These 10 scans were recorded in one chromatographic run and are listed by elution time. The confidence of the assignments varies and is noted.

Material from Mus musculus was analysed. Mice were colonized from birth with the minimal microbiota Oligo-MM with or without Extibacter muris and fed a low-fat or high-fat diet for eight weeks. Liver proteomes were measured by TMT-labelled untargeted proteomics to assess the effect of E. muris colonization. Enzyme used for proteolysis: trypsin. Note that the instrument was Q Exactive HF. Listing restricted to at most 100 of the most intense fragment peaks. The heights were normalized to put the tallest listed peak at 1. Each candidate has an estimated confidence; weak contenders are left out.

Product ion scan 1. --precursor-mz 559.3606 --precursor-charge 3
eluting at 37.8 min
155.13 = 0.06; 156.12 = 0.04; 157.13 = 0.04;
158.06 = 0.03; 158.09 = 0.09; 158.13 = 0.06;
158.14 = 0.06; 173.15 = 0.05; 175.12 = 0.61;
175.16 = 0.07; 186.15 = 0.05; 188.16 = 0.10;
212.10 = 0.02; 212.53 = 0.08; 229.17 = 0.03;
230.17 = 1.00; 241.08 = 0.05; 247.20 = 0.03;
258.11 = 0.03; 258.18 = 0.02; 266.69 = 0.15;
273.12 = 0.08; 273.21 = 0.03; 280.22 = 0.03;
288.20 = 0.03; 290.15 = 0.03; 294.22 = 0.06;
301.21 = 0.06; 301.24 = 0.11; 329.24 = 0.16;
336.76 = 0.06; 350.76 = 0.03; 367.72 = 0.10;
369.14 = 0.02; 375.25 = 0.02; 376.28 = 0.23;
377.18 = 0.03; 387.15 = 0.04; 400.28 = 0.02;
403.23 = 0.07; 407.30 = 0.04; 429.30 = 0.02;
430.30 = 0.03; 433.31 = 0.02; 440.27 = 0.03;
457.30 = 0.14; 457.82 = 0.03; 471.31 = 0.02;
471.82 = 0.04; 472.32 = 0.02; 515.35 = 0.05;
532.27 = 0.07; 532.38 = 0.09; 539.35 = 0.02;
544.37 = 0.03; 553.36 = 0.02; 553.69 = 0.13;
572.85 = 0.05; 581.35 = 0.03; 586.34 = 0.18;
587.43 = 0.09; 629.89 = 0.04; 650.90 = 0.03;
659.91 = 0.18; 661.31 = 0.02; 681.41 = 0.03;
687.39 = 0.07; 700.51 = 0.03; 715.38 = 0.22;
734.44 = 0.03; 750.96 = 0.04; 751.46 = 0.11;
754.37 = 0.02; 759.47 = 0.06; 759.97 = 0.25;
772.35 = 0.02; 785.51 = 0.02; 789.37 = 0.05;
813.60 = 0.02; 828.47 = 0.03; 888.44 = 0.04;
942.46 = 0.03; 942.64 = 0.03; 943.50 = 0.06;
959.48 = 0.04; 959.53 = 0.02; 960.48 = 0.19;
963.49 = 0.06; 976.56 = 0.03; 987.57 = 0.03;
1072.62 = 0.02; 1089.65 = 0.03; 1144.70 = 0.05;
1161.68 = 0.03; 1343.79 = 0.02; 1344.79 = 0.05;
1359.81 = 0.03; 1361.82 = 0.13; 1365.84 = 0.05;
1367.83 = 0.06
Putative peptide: (+229.16)-K(+229.16)ILESDRK(+229.16)
Assignment confidence: 99%
Assigned peaks:
- 230.17: intact tag
- 258.18: y(2)-NH3^2
- 266.69: y(2)^2
- 294.22: b(1)^2
- 350.76: b(2)^2
- 367.72: y(4)^2
- 376.28: y(1)
- 407.30: b(3)^2
- 471.82: b(4)^2
- 515.35: y(2)-NH3
- 532.38: y(2)
- 553.36: precursor-H2O^3
- 553.69: precursor-NH3^3
- 572.85: b(6)^2
- 587.43: b(1)
- 650.90: b(7)^2
- 700.51: b(2)
- 734.44: y(4)
- 813.60: b(3)
- 942.64: b(4)
- 959.53: y(6)-NH3
- 976.56: y(6)
- 1072.62: y(7)-NH3
- 1089.65: y(7)
- 1144.70: b(6)

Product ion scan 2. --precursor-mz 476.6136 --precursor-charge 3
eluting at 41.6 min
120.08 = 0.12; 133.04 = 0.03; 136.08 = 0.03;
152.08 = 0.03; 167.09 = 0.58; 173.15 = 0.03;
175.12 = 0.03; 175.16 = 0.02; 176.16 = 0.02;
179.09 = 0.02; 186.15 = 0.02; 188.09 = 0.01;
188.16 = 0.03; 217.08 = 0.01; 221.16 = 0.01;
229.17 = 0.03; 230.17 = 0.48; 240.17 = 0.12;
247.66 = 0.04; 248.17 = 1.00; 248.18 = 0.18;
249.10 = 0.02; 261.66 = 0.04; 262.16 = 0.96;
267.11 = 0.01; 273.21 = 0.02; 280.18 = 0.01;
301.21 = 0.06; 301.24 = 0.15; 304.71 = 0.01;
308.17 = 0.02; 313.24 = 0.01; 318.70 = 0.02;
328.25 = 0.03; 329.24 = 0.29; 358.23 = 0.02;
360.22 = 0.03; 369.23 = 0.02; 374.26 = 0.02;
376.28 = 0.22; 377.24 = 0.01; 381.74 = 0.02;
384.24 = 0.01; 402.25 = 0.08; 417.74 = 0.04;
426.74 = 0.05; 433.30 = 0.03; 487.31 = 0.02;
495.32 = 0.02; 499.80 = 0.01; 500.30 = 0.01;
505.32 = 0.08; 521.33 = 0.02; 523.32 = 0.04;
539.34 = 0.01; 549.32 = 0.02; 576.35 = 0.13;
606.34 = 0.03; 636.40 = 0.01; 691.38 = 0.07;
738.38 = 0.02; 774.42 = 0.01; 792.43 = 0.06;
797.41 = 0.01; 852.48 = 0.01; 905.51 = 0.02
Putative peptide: (+229.16)-GHVLESEAK(+229.16)
Assignment confidence: 50%
Assigned peaks:
- 230.17: intact tag
- 262.16: b(3)^2
- 318.70: b(4)^2
- 376.28: y(1)
- 417.74: b(6)-H2O^2
- 426.74: b(6)^2
- 495.32: a(3)
- 523.32: b(3)
- 576.35: y(3)
- 636.40: b(4)
- 774.42: y(5)-H2O
- 792.43: y(5)
- 852.48: b(6)
- 905.51: y(6)

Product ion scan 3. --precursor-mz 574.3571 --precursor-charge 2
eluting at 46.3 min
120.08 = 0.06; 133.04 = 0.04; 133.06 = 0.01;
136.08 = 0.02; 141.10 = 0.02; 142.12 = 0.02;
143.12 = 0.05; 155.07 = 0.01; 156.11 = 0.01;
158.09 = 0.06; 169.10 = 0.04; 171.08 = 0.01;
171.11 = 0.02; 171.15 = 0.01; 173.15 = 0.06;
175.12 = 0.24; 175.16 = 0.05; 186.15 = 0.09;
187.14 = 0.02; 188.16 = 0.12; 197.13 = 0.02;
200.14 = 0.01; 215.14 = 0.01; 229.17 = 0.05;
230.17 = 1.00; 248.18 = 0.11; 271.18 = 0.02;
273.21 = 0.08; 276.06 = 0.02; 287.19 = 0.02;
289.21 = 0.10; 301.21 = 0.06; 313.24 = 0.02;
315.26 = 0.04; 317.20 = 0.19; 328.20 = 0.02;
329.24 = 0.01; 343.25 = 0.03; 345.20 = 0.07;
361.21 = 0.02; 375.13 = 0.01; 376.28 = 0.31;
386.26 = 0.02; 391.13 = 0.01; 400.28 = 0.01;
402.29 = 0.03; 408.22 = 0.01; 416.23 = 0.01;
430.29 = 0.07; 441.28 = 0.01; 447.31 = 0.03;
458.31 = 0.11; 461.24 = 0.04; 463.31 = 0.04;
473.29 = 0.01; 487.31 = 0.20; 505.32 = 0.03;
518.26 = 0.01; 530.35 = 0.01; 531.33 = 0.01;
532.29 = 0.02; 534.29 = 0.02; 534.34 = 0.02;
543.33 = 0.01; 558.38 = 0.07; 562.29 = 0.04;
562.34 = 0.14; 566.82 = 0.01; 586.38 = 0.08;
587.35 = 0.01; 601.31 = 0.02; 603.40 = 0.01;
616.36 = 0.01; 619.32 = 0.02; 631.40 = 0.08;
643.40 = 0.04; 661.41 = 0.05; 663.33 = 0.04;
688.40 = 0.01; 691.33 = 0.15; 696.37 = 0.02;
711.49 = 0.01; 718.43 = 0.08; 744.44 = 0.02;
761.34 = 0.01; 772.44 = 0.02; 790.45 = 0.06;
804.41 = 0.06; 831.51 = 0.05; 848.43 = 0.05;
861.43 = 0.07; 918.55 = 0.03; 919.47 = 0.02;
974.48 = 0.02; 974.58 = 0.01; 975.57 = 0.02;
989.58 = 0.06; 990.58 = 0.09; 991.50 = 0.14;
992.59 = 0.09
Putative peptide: (+229.16)-SLGVGEK(+229.16)
Assignment confidence: 99%
Assigned peaks:
- 230.17: intact tag
- 289.21: a(1)
- 317.20: b(1)
- 376.28: y(1)
- 402.29: a(2)
- 430.29: b(2)
- 487.31: b(3)
- 505.32: y(2)
- 558.38: a(4)
- 562.34: y(3)
- 586.38: b(4)
- 643.40: b(5)
- 661.41: y(4)
- 718.43: y(5)
- 744.44: a(6)
- 772.44: b(6)
- 831.51: y(6)
Likely interfering peptide: (+229.16)-AC(+57.02)TELGIR (2+, m/z 574.82): y(1) 175.12, y(4) 458.31, b(2) 461.24, b(3) 562.29, y(5) 587.35, y(6) 688.40, b(4) 691.33, b(5) 804.41, y(7) 848.43, b(6) 861.43

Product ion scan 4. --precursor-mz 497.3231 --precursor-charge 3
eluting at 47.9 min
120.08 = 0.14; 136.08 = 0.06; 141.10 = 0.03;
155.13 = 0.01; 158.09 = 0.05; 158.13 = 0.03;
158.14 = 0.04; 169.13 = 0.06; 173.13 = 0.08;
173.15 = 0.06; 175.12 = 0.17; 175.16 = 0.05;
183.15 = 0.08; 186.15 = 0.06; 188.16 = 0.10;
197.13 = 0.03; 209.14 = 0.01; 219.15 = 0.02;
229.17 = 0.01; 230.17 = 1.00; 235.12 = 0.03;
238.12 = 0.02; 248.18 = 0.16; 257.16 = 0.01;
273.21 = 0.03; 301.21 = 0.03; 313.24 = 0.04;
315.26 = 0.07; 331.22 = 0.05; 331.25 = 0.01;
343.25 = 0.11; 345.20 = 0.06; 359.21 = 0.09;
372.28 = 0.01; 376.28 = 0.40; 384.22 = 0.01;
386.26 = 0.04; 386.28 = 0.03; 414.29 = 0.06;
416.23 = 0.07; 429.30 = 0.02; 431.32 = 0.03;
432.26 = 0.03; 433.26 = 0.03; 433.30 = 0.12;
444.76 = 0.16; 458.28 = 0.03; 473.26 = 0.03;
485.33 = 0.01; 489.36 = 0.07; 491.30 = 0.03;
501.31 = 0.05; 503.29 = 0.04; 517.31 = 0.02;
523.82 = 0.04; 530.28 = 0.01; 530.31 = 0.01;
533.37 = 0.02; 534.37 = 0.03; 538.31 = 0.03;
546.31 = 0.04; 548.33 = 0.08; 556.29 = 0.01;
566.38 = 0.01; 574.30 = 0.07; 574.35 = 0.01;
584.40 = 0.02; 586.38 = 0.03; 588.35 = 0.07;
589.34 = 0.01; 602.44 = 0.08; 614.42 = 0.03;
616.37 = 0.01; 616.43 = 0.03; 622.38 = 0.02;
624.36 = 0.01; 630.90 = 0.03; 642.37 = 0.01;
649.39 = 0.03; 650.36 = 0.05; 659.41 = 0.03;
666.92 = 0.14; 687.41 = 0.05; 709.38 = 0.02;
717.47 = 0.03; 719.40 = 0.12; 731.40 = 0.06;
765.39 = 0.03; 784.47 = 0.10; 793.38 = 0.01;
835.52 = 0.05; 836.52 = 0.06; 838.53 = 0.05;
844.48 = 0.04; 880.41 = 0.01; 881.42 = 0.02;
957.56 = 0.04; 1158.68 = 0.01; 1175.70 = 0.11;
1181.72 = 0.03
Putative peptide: (+229.16)-EGK(+229.16)DLIK(+229.16)
Assignment confidence: 99%
Assigned peaks:
- 230.17: intact tag
- 331.22: a(1)
- 359.21: b(1)
- 376.28: y(1)
- 416.23: b(2)
- 444.76: b(4)^2
- 489.36: y(2)
- 501.31: b(5)^2
- 566.38: y(6)^2
- 602.44: y(3)
- 717.47: y(4)

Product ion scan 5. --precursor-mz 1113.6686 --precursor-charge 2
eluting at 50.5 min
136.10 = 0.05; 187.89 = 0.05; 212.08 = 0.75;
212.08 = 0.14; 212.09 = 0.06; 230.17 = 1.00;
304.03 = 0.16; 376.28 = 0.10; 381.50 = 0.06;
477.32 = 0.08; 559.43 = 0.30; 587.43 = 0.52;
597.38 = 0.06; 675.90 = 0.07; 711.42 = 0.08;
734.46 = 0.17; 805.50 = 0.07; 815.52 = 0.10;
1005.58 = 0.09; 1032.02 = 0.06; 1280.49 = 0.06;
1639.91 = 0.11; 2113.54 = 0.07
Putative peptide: (+229.16)-K(+229.16)PMVLGHEAAGTVTK(+229.16)
Assignment confidence: 99%
Assigned peaks:
- 230.17: intact tag
- 376.28: y(1)
- 477.32: y(2)
- 559.43: a(1)
- 587.43: b(1)
- 675.90: b(8)^2
- 711.42: b(9)^2
- 734.46: y(5)
- 805.50: y(6)
- 815.52: b(3)
- 1005.58: y(8)
- 1639.91: y(14)

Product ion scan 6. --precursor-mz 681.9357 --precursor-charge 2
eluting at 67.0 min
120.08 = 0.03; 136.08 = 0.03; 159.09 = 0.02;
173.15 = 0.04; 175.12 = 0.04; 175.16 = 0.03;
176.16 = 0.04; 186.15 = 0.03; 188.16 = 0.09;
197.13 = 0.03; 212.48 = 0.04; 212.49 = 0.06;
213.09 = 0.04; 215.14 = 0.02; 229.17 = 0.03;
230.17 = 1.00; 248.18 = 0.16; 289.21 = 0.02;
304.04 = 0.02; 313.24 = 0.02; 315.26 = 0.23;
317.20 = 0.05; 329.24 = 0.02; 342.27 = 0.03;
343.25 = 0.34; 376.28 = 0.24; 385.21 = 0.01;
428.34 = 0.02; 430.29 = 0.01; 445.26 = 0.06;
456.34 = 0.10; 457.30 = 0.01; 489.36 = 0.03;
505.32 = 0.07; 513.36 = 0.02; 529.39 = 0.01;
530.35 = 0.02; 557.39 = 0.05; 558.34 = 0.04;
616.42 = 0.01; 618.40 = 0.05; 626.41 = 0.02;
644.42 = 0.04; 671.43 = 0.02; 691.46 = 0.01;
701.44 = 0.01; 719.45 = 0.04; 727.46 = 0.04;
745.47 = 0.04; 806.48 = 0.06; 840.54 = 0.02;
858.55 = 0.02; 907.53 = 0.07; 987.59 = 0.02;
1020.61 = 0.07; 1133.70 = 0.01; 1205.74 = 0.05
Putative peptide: (+229.16)-IITSTLEK(+229.16)
Assignment confidence: 99%
Assigned peaks:
- 197.13: internal IT-H2O
- 215.14: internal IT
- 230.17: intact tag
- 315.26: a(1)
- 343.25: b(1)
- 376.28: y(1)
- 428.34: a(2)
- 445.26: y(6)-H2O^2
- 456.34: b(2)
- 505.32: y(2)
- 529.39: a(3)
- 557.39: b(3)
- 616.42: a(4)
- 618.40: y(3)
- 626.41: b(4)-H2O
- 644.42: b(4)
- 701.44: y(4)-H2O
- 719.45: y(4)
- 727.46: b(5)-H2O
- 745.47: b(5)
- 806.48: y(5)
- 840.54: b(6)-H2O
- 858.55: b(6)
- 907.53: y(6)
- 987.59: b(7)
- 1020.61: y(7)

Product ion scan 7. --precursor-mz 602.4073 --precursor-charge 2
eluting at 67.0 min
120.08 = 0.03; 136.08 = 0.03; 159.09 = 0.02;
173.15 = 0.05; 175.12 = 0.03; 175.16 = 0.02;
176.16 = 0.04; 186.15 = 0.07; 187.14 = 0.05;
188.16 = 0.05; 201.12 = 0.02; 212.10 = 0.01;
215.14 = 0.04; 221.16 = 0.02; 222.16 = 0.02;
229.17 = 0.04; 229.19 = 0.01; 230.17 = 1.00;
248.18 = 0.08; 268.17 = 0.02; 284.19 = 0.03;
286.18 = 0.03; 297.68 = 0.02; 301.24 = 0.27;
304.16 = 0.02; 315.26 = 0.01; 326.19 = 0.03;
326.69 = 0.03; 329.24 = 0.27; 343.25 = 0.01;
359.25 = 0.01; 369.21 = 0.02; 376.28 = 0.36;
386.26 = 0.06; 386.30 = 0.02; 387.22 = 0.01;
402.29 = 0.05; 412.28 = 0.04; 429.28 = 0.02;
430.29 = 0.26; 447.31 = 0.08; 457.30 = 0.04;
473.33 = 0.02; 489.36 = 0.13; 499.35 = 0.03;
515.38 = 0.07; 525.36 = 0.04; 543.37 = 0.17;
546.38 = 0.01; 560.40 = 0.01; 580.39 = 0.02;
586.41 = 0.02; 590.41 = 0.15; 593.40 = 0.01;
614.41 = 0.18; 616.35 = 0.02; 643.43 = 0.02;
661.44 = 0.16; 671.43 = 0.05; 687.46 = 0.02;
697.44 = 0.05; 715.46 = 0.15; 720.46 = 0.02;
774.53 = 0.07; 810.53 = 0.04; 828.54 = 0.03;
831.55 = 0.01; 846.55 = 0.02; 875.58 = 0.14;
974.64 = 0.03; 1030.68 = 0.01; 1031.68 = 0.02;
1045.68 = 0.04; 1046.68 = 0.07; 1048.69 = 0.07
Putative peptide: (+229.16)-VTLATLK(+229.16)
Assignment confidence: 99%
Assigned peaks:
- 187.14: internal TL-CO
- 215.14: internal TL
- 230.17: intact tag
- 268.17: internal TLA-H2O
- 286.18: internal TLA
- 301.24: a(1)
- 329.24: b(1)
- 359.25: y(1)-NH3
- 376.28: y(1)
- 387.22: internal TLAT
- 402.29: a(2)
- 412.28: b(2)-H2O
- 429.28: y(6)-H2O^2
- 430.29: b(2)
- 489.36: y(2)
- 515.38: a(3)
- 525.36: b(3)-H2O
- 543.37: b(3)
- 586.41: a(4)
- 590.41: y(3)
- 593.40: precursor-H2O^2
- 614.41: b(4)
- 643.43: y(4)-H2O
- 661.44: y(4)
- 687.46: a(5)
- 697.44: b(5)-H2O
- 715.46: b(5)
- 774.53: y(5)
- 810.53: b(6)-H2O
- 828.54: b(6)
- 875.58: y(6)

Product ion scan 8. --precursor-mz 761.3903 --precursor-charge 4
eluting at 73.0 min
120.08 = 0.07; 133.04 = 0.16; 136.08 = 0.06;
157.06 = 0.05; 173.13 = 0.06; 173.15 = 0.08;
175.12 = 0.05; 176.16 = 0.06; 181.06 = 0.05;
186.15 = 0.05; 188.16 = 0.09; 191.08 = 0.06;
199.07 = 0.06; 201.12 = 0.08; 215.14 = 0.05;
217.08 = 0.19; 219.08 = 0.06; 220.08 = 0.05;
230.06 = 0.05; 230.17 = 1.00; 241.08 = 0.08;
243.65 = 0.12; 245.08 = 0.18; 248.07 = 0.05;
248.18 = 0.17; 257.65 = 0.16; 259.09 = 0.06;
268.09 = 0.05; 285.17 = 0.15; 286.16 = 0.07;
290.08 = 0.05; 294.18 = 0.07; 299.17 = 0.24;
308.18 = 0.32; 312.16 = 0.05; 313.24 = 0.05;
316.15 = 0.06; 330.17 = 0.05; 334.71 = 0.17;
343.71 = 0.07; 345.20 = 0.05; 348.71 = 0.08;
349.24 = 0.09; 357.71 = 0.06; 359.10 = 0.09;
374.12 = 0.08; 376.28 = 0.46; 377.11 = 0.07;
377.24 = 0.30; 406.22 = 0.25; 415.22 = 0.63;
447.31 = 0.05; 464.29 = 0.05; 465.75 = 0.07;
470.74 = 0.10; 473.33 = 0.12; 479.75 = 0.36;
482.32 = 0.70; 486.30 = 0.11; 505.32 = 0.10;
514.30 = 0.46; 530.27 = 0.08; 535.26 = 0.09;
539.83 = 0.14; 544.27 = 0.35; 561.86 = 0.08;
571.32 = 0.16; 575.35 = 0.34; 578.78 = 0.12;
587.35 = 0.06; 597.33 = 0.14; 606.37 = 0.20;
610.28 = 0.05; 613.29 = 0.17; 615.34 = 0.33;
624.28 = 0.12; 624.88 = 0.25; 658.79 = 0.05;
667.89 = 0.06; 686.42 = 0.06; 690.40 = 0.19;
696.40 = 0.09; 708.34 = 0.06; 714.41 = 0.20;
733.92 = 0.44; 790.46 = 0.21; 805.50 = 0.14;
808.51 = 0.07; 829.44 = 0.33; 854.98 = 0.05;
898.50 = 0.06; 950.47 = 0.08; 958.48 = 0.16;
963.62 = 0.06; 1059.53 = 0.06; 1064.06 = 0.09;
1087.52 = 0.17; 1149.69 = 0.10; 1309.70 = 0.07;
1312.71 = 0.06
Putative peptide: (+229.16)-FHTVDEEC(+57.02)SELSMVADK(+229.16)TEK(+229.16)
Assignment confidence: 99%
Assigned peaks:
- 120.08: immonium F
- 133.04: immonium C(cam)
- 173.13: internal TV-CO
- 191.08: internal SM-CO
- 199.07: internal SE-H2O
- 201.12: internal TV
- 217.08: internal SE
- 219.08: internal SM
- 220.08: internal C(+57.02)S-CO
- 230.06: internal C(+57.02)S-H2O
- 230.17: intact tag
- 241.08: internal EE-H2O
- 245.08: internal DE
- 248.07: internal C(+57.02)S
- 257.65: b(2)^2
- 259.09: internal EE
- 290.08: internal EC(+57.02)
- 299.17: b(3)-H2O^2
- 308.18: b(3)^2
- 312.16: internal SEL-H2O
- 316.15: internal TVD
- 330.17: internal SEL
- 348.71: b(4)-H2O^2
- 349.24: a(1)
- 357.71: b(4)^2
- 359.10: internal EC(+57.02)S-H2O
- 374.12: internal DEE
- 376.28: y(1)
- 377.11: internal EC(+57.02)S
- 377.24: b(1)
- 406.22: b(5)-H2O^2
- 415.22: b(5)^2
- 470.74: b(6)-H2O^2
- 479.75: b(6)^2
- 482.32: y(4)^2
- 486.30: a(2)
- 505.32: y(2)
- 514.30: b(2)
- 535.26: b(7)-H2O^2
- 539.83: y(5)^2
- 544.27: b(7)^2
- 575.35: y(6)^2
- 587.35: a(3)
- 597.33: b(3)-H2O
- 606.37: y(3)
- 615.34: b(3)
- 624.28: b(8)^2
- 624.88: y(7)^2
- 658.79: b(9)-H2O^2
- 686.42: a(4)
- 690.40: y(8)^2
- 696.40: b(4)-H2O
- 714.41: b(4)
- 733.92: y(9)^2
- 790.46: y(10)^2
- 829.44: b(5)
- 854.98: y(11)^2
- 898.50: y(12)^2
- 958.48: b(6)
- 963.62: y(4)
- 1059.53: a(7)
- 1087.52: b(7)
- 1149.69: y(6)

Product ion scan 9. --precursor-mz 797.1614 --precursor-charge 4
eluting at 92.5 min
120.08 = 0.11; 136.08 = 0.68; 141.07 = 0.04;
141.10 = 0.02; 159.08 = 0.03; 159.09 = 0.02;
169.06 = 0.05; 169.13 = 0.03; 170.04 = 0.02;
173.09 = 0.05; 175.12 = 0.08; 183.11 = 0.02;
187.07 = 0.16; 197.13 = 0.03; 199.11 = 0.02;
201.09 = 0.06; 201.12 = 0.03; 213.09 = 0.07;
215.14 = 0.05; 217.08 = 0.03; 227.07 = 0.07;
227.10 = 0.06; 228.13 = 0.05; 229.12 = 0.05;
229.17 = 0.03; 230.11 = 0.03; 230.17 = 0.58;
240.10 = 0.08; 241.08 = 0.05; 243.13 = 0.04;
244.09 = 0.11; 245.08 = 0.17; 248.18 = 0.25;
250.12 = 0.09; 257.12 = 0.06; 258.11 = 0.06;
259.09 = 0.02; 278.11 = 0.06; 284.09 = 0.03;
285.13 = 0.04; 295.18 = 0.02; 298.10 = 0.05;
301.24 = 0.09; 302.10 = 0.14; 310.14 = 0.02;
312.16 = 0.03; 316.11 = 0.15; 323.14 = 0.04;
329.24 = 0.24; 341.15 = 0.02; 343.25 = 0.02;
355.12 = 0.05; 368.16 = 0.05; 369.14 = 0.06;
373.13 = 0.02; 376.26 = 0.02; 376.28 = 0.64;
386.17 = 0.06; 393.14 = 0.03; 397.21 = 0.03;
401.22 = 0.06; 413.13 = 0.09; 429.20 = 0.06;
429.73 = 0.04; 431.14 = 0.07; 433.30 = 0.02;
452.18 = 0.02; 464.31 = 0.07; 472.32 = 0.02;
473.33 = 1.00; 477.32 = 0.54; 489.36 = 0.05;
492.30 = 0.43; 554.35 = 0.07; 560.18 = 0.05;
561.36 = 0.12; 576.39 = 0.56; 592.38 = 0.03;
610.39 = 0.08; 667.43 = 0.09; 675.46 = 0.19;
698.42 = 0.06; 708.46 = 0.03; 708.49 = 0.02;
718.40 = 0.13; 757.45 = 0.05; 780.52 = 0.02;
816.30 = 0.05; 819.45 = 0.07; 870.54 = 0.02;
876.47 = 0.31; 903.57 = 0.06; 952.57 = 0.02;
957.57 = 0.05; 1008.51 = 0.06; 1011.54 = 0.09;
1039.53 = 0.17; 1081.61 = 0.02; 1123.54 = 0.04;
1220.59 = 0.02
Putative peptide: (+229.16)-VYPETGYINYDQLEENASLFHPK(+229.16)
Assignment confidence: 99%
Assigned peaks:
- 120.08: immonium F
- 136.08: immonium Y
- 141.07: internal TG-H2O
- 159.08: internal TG
- 183.11: internal SL-H2O
- 199.11: internal PE-CO
- 201.12: internal SL
- 215.14: internal LE-CO
- 227.10: internal PE
- 228.13: internal IN
- 230.17: intact tag
- 241.08: internal EE-H2O
- 243.13: internal LE
- 244.09: internal DQ
- 250.12: internal NY-CO
- 259.09: internal EE
- 278.11: internal NY
- 285.13: internal FH
- 301.24: a(1)
- 329.24: b(1)
- 355.12: internal EEN-H2O
- 373.13: internal EEN
- 376.28: y(1)
- 393.14: internal NYD
- 464.31: a(2)
- 473.33: y(2)
- 492.30: b(2)
- 561.36: a(3)
- 592.38: y(3)-H2O
- 610.39: y(3)
- 718.40: b(4)
- 757.45: y(4)
- 819.45: b(5)
- 870.54: y(5)
- 876.47: b(6)
- 957.57: y(6)
- 1008.51: y(15)-H2O^2
- 1011.54: a(7)
- 1039.53: b(7)

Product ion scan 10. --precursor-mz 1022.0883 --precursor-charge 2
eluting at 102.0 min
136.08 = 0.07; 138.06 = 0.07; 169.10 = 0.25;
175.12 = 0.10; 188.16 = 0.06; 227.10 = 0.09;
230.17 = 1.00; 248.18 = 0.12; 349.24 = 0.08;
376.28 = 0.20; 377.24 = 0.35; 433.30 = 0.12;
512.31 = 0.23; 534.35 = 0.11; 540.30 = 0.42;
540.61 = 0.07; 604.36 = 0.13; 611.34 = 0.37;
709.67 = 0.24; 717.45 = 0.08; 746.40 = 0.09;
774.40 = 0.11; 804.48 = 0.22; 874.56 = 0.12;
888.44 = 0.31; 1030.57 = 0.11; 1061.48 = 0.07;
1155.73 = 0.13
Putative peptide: (+229.16)-FYAYNPLAGGLLTGK(+229.16)
Assignment confidence: 99%
Assigned peaks:
- 136.08: immonium Y
- 230.17: intact tag
- 349.24: a(1)
- 376.28: y(1)
- 377.24: b(1)
- 433.30: y(2)
- 512.31: a(2)
- 534.35: y(3)
- 540.30: b(2)
- 611.34: b(3)
- 746.40: a(4)
- 774.40: b(4)
- 874.56: y(7)
- 888.44: b(5)
- 1155.73: y(10)